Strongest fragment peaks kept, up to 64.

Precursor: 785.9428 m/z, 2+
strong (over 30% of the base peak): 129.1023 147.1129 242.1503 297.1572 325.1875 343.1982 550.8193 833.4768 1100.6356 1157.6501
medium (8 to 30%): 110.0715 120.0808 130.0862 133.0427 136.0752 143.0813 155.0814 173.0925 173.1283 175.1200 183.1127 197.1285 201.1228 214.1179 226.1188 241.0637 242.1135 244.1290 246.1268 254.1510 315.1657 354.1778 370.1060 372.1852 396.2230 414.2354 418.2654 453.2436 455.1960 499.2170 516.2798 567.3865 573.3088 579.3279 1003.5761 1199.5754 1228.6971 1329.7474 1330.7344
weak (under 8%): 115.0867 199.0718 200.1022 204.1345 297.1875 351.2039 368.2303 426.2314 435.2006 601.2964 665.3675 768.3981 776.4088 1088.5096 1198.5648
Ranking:
* AAVTAGPGLTNTVTAVK (99%)
PTMs: none
Monoisotopic mass: 1569.8726 Da
Precursor error: -1.0 ppm
Share of listed intensity explained: 66%
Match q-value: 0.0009
From protein: 2-hydroxyacyl-CoA lyase 2 (NEMVEDRAFT_v1g131401, A7STP8)
Cleavage: one end was not made by the enzyme
Fragment assignments: 115.0867 = a2 | 129.1023 = y1-H2O | 130.0862 = y1-NH3 | 143.0813 = b2 | 147.1129 = y1 | 155.0814 = internal GP | 173.0925 = internal TA | 173.1283 = internal VT-CO | 183.1127 = internal VT-H2O | 201.1228 = internal VT | 226.1188 = internal AGP | 242.1503 = b3 | 297.1572 = internal NTV-H2O | 315.1657 = internal NTV | 325.1875 = b4-H2O | 343.1982 = b4 | 396.2230 = b5-H2O | 414.2354 = b5 | 418.2654 = y4 | 453.2436 = b6-H2O | 550.8193 = y11^2 | 579.3279 = y12^2 | 665.3675 = y14^2 | 833.4768 = y8 | 1003.5761 = y10 | 1100.6356 = y11 | 1157.6501 = y12 | 1228.6971 = y13 | 1329.7474 = y14

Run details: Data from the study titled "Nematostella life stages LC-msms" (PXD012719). Sample organism: Nematostella vectensis. Proteins were proteolysed with trypsin. MS instrument: Q Exactive | fragmentation: HCD.